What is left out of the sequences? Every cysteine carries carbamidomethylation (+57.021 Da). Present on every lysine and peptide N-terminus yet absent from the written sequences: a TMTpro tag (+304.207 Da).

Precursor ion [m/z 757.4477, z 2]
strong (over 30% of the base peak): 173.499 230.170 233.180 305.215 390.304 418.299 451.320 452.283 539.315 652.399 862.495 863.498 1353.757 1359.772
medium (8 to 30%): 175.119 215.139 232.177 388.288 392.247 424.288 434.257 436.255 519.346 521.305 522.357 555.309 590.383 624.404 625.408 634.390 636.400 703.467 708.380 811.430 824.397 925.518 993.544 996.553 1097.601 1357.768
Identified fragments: 451.320 -> y(1) | 522.357 -> y(2) | 811.430 -> y(4) | 418.299 -> b(1) | 519.346 -> b(2) | 590.383 -> b(3) | 703.467 -> b(4) | 863.498 -> b(5) | 390.304 -> a(1) | 305.215 -> whole tag
Peptide call: ITALCEAK
Posterior probability: 0.99
Close rivals: n/a
Elemental formula: C54[13C]14H118N12[15N]4O19S
Calculated monoisotopic mass: 1512.8831 Da
Cleavages seen: 7 of 7
Taxon: Rattus norvegicus
Residues whose order the peaks leave open: none

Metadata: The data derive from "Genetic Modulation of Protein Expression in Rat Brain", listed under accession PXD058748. Material from Rattus norvegicus was analysed. Sample conditions: material: whole brain. Enzyme: trypsin. The spectra come from Orbitrap Fusion, and fragmentation was by HCD.